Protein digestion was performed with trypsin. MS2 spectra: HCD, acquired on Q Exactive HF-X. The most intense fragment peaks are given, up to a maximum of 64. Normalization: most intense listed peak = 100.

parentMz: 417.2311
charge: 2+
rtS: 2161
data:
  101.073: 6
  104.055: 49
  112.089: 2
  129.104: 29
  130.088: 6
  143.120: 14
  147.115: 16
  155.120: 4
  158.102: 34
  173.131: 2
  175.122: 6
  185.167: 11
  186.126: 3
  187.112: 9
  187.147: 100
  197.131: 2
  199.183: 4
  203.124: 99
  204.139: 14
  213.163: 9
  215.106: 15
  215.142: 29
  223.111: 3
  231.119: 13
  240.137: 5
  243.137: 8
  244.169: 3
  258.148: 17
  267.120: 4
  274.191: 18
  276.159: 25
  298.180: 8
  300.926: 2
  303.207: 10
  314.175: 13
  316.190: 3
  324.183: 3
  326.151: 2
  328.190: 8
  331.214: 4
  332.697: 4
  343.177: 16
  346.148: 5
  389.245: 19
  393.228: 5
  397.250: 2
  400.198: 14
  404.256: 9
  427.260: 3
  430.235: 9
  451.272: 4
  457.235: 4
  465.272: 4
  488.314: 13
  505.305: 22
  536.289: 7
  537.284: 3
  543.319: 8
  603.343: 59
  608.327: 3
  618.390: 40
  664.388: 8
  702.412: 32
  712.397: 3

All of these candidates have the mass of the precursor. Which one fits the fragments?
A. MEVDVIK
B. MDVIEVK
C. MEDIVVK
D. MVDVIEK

Which one? D, MVDVIEK. b and y ions matched: 2 for A, 4 for B, 2 for C and 8 for D.

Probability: 99%
Fragment assignments: a2 (203.124), y5 (603.343), immonium M (104.055), y6 (702.412), y1-18 (129.104), y2 (276.159), y3 (389.245), y2-18 (258.148), y1 (147.115), y4 (488.314), b2 (231.119), int VDV (314.175), int DVI (328.190), y1-17 (130.088), b3 (346.148), int DVIE (457.235), int VDVI (427.260)
Probably mixed in: TLITTVGK, charge 2, m/z 416.77; its peaks: y2 (204.139), b2 (215.142), y3 (303.207), y4 (404.256), y5 (505.305), y6 (618.390)